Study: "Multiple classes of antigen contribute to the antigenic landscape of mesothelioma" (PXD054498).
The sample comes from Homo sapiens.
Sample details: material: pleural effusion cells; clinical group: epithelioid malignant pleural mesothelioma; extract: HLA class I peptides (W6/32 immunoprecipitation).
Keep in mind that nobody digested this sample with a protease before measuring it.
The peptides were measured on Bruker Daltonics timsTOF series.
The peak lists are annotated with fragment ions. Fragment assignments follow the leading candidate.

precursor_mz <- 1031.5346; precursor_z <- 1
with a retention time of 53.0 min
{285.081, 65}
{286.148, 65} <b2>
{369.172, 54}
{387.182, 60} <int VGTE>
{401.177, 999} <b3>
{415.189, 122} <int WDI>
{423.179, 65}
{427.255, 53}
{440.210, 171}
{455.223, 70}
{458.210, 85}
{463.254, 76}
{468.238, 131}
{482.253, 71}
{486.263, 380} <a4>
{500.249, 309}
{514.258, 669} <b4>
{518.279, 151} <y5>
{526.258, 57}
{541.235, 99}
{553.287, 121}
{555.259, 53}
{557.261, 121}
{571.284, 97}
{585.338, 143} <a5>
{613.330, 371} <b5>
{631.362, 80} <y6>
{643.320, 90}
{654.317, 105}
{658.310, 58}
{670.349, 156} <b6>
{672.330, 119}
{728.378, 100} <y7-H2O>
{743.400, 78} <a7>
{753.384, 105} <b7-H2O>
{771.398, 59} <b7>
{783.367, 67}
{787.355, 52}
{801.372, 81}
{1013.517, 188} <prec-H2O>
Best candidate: VWDIVGTEL
Match confidence: confident
Chemical formula: C48H74N10O15 | Intensity explained: 62% | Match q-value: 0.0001 | Observed mass: 1030.527 Da | Order not fixed by the main ion series: V1-W2, E8-L9